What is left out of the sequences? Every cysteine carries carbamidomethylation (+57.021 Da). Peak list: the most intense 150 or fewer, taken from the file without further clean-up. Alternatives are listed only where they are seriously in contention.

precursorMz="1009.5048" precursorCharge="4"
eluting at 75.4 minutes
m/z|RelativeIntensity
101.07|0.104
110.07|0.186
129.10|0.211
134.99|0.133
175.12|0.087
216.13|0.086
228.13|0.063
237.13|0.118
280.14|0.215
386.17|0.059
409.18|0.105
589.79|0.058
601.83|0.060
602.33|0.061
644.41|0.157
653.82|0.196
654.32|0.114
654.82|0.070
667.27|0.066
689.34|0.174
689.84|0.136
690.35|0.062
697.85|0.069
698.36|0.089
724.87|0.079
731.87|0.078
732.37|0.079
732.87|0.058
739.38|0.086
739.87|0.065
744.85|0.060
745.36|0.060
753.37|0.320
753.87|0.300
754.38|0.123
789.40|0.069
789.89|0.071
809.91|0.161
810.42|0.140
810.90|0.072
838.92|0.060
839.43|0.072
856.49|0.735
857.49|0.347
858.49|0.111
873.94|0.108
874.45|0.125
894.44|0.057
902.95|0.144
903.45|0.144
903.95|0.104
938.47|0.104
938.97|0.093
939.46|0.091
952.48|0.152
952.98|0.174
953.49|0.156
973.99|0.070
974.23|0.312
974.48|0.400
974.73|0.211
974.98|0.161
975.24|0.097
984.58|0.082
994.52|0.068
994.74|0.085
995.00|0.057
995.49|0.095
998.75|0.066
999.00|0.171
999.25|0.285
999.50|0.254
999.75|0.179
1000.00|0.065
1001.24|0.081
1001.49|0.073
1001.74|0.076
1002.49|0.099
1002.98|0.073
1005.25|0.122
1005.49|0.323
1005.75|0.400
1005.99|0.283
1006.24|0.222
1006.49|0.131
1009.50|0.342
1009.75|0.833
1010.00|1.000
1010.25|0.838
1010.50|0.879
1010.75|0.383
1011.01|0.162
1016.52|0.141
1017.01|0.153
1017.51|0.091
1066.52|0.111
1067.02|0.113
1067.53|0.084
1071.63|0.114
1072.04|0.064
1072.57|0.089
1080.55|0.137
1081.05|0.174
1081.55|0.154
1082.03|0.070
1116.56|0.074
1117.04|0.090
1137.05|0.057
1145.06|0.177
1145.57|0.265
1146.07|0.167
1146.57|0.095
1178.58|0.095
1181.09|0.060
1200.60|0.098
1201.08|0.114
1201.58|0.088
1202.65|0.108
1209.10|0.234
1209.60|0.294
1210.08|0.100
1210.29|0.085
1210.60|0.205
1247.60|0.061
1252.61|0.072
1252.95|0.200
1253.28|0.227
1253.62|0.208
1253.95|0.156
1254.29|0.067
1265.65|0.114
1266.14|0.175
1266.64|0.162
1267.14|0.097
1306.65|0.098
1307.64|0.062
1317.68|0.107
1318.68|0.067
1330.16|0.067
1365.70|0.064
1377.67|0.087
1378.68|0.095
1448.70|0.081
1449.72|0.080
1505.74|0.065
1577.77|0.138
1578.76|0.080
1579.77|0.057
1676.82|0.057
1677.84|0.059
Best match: [Carbamyl]-VHEEEIRELQAQLQEQQVQVEMDMSKPDLTAALR
Match probability: 99%
PTMs: carbamylation on the N-terminus | Chemical formula: C169H280N50O60S2 | Precursor error: +1.6 ppm | Share of listed intensity explained: 70% | Backbone bonds with an ion: 24 of 33 | Protein match: Desmin (DES, P17661) | Neutral mass: 4033.990 Da | Order not fixed by the main ion series: I6-L9, P27-D28, L29-L33
Fragment matches:
175.12 → y1 +R
644.41 → y6
856.49 → y8 +PD
984.58 → y9 +K
1071.63 → y10 +S
1202.65 → y11 +M
601.83 → y11 2+
1317.68 → y12 +D
1448.70 → y13 +M
724.87 → y13 2+
1577.77 → y14 +E
789.40 → y14 2+
1676.82 → y15 +V
838.92 → y15 2+
902.95 → y16 2+ +Q
952.48 → y17 2+ +V
1016.52 → y18 2+ +Q
1080.55 → y19 2+ +Q
1145.06 → y20 2+ +E
1209.10 → y21 2+ +Q
1265.65 → y22 2+ +L
1252.61 → y32 3+
973.99 → y33 4+ +H
280.14 → b2 +[Carbamyl]-VH
409.18 → b3 +E
667.27 → b5 +EE
1178.58 → b9
589.79 → b9 2+
1306.65 → b10 +Q
653.82 → b10 2+
1377.67 → b11 +A
689.34 → b11 2+
1505.74 → b12 +Q
753.37 → b12 2+
809.91 → b13 2+ +L
873.94 → b14 2+ +Q
938.47 → b15 2+ +E
1002.49 → b16 2+ +Q
1066.52 → b17 2+ +Q
894.44 → y16-NH3 2+
1072.04 → y19-NH3 2+
1200.60 → y21-NH3 2+
744.85 → b12-NH3 2+
1005.25 → precursor-NH3 4+
1009.50 → precursor 4+
216.13 → SK internal
228.13 → QV internal
386.17 → QEQ internal
101.07 → Q immonium
110.07 → H immonium
602.33 → y11 2+ M+1
654.32 → b10 2+ M+1
654.82 → b10 2+ M+2
689.84 → b11 2+ M+1
690.35 → b11 2+ M+2
745.36 → b12-NH3 2+ M+1
753.87 → b12 2+ M+1
754.38 → b12 2+ M+2
810.42 → b13 2+ M+1
839.43 → y15 2+ M+1
857.49 → y8 M+1
858.49 → y8 M+2
874.45 → b14 2+ M+1
903.45 → y16 2+ M+1
903.95 → y16 2+ M+2
938.97 → b15 2+ M+1
952.98 → y17 2+ M+1
953.49 → y17 2+ M+2
974.23 → y33 4+ M+1
974.48 → y33 4+ M+2
974.73 → y33 4+ M+3
1002.98 → b16 2+ M+1
1005.49 → precursor-NH3 4+ M+1
1005.75 → precursor-NH3 4+ M+2
1005.99 → precursor-NH3 4+ M+3
1009.75 → precursor 4+ M+1
1010.00 → precursor 4+ M+2
1010.25 → precursor 4+ M+3
1017.01 → y18 2+ M+1
1017.51 → y18 2+ M+2
1067.02 → b17 2+ M+1
1067.53 → b17 2+ M+2
1081.05 → y19 2+ M+1
1081.55 → y19 2+ M+2
1145.57 → y20 2+ M+1
1146.07 → y20 2+ M+2
1146.57 → y20 2+ M+3
1209.60 → y21 2+ M+1
1252.95 → y32 3+ M+1
1253.28 → y32 3+ M+2
1253.62 → y32 3+ M+3
1378.68 → b11 M+1
1578.76 → y14 M+1
1579.77 → y14 M+2

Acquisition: The sample material stems from Homo sapiens. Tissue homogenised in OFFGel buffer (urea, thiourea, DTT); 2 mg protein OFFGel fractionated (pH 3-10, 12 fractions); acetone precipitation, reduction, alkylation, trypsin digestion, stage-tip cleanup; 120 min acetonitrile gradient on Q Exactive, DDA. The sample: run type: fraction series; material: ureter tissue; clinical group: healthy; extract: whole tissue protein extract, OFFGel isoelectric focusing prefractionation, tryptic digest; method: Q Exactive, 120 min reversed-phase gradient, DDA; fraction: OFFGel fraction 2. Proteins were digested with trypsin. Fragmentation by HCD.